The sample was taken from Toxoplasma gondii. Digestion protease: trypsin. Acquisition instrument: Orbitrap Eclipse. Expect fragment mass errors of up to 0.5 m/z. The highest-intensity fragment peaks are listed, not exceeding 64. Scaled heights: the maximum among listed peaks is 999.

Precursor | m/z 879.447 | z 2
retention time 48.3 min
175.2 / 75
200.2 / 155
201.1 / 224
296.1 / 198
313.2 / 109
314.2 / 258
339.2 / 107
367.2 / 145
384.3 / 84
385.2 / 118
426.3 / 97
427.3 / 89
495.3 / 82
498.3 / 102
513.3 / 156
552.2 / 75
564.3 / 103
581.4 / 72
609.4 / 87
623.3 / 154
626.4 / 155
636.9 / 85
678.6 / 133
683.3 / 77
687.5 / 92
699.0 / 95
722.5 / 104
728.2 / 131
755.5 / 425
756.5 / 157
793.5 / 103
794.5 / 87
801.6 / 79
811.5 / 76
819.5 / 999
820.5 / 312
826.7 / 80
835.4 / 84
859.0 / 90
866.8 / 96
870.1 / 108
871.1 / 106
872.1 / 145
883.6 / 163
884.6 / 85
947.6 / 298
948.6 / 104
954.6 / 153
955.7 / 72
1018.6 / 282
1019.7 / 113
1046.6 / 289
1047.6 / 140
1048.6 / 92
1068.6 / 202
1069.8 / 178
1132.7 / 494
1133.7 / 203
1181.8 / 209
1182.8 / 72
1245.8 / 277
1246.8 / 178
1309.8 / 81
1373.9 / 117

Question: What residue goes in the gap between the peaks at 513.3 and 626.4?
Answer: With a residue mass of 113.1, leucine or isoleucine (L/I) matches the gap of 113.1.

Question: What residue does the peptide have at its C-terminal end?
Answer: Arginine [R].

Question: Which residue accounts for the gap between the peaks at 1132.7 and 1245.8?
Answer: The interval measures 113.1 and matches leucine or isoleucine (L/I), residue mass 113.1.

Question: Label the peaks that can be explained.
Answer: 175.2 = y1 +R, 552.2 = y4 +EM(+15.99)T, 623.3 = y5 +A, 819.5 = y7 +PV, 947.6 = y8 +Q, 1018.6 = y9 +A, 1132.7 = y10 +N, 1245.8 = y11 +L, 1373.9 = y12 +Q, 687.5 = y12 2+, 201.1 = b2 +EA, 314.2 = b3 +L, 385.2 = b4 +A, 513.3 = b5 +Q, 626.4 = b6 +L, 811.5 = b8 +NA, 801.6 = y7-H2O, 367.2 = b4-H2O, 495.3 = b5-H2O, 609.4 = b6-NH3, 793.5 = b8-H2O, 722.5 = b7-H2O or y6, 820.5 = y7 isotope, 948.6 = y8 isotope, 1019.7 = y9 isotope, 1133.7 = y10 isotope, 1246.8 = y11 isotope

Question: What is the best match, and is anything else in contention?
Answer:
* EALAQLNAQPVAEM(+15.99)TR (confident, 99%)

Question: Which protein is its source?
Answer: Uncharacterized protein (TGME49_289540, S8EZZ7), residues 614 to 629.